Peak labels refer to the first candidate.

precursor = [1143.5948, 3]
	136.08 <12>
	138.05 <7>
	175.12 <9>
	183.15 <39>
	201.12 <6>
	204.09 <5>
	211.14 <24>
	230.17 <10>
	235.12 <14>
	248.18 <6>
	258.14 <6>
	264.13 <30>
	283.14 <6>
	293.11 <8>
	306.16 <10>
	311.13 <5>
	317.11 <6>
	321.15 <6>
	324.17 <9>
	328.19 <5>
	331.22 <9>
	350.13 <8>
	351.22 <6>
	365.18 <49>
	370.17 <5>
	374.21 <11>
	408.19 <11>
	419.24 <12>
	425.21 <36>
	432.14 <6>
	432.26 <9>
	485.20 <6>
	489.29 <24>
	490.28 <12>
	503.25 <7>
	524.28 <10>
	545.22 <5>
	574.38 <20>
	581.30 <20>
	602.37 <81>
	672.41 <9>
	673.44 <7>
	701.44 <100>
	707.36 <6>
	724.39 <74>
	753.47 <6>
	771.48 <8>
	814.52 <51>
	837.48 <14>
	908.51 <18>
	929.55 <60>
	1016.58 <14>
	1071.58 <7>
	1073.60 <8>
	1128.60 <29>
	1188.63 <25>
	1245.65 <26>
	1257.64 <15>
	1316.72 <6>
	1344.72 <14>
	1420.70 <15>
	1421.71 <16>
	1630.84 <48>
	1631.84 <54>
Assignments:
ion	m/z
y1	175.12
y2	306.16
y3	419.24
y4	490.28
y6	724.39
y7	837.48
y8	908.51
y9	1071.58
y10	1128.60
y11	1257.64
y12	1420.70
y14	1630.84
b1	331.22
b2	432.26
b3	489.29
b4	602.37
b5	701.44
b6	814.52
b7	929.55
b8	1016.58
b9	1073.60
b10	1188.63
b11	1245.65
b12	1344.72
y6-NH3	707.36
a4	574.38
a5	673.44
a12	1316.72
internal-PI-CO	183.15
internal-VT	201.12
internal-PI	211.14
internal-PH	235.12
internal-GVT	258.14
internal-YE	293.11
internal-SGDG	317.11
internal-VLD	328.19
internal-YEG	350.13
internal-PIY	374.21
internal-PIYE	503.25
immonium Y	136.08
tag ion	230.17
y12 isotope	1421.71
y14 isotope	1631.84
Peptide call: [TMT6plex]-TTGIVLDSGDGVTH[Oxidation]TVPIYEGYALPHAIMR, very high
Error: -0.7 ppm | Intensity explained: 79% | Backbone bonds with an ion: 24 of 29 | From protein: Actin (Q6U1K1) | Location: 149-178 | Order not fixed by the main ion series: T13-V16, P17-I18, P25-H26

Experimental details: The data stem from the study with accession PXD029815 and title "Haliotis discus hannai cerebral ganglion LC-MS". Source species: Haliotis discus hannai. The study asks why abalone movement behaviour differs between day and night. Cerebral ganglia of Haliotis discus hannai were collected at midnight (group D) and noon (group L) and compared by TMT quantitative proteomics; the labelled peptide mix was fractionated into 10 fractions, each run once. Sample details: run type: fraction series; material: cerebral ganglion; time of day: 00:00 (group D) and 12:00 (group L) mixed in TMT set. Proteolysis: trypsin. Setup: LTQ FT, HCD.